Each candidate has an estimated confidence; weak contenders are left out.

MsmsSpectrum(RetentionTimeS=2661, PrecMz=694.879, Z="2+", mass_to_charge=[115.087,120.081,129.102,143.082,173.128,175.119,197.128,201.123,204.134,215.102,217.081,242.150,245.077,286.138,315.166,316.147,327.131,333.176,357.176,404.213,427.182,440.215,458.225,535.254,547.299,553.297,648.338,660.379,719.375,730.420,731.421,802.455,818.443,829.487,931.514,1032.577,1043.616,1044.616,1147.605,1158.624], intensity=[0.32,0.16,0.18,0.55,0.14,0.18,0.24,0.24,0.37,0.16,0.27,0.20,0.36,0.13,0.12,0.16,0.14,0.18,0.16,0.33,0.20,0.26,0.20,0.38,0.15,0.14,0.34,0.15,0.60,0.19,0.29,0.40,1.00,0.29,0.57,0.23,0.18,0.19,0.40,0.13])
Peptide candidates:
  AAVDTIVAIMAEGK | confident
Molecular formula: C60H105N15O20S
Monoisotopic mass: 1387.7381 Da
Matched intensity: 61%
Bond coverage: 11 of 13
Taxon: Homo sapiens
Order taken from the database: G13-K14
Ion assignments:
y2	204.134
y3	333.176
y4	404.213
y5	535.254
y6	648.338
y7	719.375
y8	818.443
y10	1032.577
y11	1147.605
b2	143.082
b3	242.150
b4	357.176
b5	458.225
y1-H2O	129.102
y3-H2O	315.166
y3-NH3	316.147
b5-H2O	440.215
b6-H2O	553.297
a2	115.087
internal-VD	215.102
internal-DT	217.081
internal-AVD	286.138

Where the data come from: Sample species: Homo sapiens. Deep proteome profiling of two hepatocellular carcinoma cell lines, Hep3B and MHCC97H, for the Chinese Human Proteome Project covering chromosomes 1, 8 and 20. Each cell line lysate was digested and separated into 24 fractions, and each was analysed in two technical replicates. Sample details: run type: fraction series; strain: Hep3B; material: cells; health: hepatocellular carcinoma; method: Q Exactive, data-dependent LC-MS/MS; fraction: fraction 11. Tandem mass spectra were obtained by HCD.